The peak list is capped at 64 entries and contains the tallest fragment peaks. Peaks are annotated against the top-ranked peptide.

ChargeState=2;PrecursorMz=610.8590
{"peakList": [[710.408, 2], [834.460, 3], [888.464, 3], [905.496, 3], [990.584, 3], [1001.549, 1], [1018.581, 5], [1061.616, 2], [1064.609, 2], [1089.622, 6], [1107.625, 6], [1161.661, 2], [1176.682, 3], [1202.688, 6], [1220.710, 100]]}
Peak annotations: 710.408 = y7+; 1064.609 = y10+ +PRT; 834.460 = b7+; 905.496 = b8+ +A; 1018.581 = b9+ +I; 1089.622 = b10+ +A; 888.464 = b8-NH3+; 1001.549 = b9-NH3+; 990.584 = a9+; 1061.616 = a10+; 1220.710 = precursor+
Call: RPRTPPEAIAL, 0.99
Chemical formula: C54H93N17O15
Monoisotopic mass: 1219.7037 Da
Share of listed intensity explained: 88%
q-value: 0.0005
Protein's organism: Homo sapiens
Neutral mass: 1219.703 Da
Residues whose order the peaks leave open: P2-T4, P5-E7

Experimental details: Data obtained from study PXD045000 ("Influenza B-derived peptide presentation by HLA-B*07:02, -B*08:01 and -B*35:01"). Sample species: Homo sapiens. The peptides were measured without protease digestion. The data come from Q Exactive.